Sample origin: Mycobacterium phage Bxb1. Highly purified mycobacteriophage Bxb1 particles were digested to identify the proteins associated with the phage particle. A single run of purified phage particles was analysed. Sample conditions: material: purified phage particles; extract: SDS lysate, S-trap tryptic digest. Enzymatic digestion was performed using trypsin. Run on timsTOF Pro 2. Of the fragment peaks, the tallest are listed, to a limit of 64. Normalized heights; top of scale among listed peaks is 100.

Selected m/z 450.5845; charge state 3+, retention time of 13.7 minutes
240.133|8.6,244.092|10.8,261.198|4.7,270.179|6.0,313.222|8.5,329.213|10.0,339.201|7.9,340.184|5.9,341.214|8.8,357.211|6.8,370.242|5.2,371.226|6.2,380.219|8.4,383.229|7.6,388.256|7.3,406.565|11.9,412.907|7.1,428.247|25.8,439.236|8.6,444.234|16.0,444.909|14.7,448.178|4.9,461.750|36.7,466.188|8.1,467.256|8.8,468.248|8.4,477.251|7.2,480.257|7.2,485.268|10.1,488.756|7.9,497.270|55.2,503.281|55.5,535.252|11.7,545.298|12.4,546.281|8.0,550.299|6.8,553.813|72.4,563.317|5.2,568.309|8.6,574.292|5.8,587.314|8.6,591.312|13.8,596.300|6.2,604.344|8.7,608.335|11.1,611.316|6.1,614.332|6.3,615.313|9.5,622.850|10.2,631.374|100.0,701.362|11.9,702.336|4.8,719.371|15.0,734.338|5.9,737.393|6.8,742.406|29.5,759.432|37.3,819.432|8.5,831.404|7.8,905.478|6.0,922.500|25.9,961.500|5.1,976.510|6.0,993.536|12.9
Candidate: DKLAYQKDQLK, very high, 99%
Chemical formula: C60H100N16O19
Calculated monoisotopic mass: 1348.7351 Da
Explained intensity: 72%
Backbone bonds with an ion: 7 of 10
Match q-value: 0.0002
Observed mass: 1348.732 Da
Order not fixed by the main ion series: D1-K2, Q9-K11
Peak identities: {"244.092": "internal DQ", "313.222": "internal KLA", "329.213": "a3", "339.201": "b3-H2O", "340.184": "b3-NH3", "357.211": "b3", "370.242": "y3-H2O", "371.226": "y3-NH3", "380.219": "y6 2+", "388.256": "y3", "428.247": "b4", "444.909": "prec-NH3 3+", "461.750": "y7 2+", "485.268": "y4-H2O", "488.756": "y8-NH3 2+", "497.270": "y8 2+", "503.281": "y4", "535.252": "internal YQKD", "545.298": "y9-NH3 2+", "553.813": "y9 2+", "563.317": "a5", "574.292": "b5-NH3", "591.312": "b5", "631.374": "y5", "701.362": "b6-H2O", "702.336": "b6-NH3", "719.371": "b6", "742.406": "y6-NH3", "759.432": "y6", "905.478": "y7-NH3", "922.500": "y7", "976.510": "y8-NH3", "993.536": "y8"}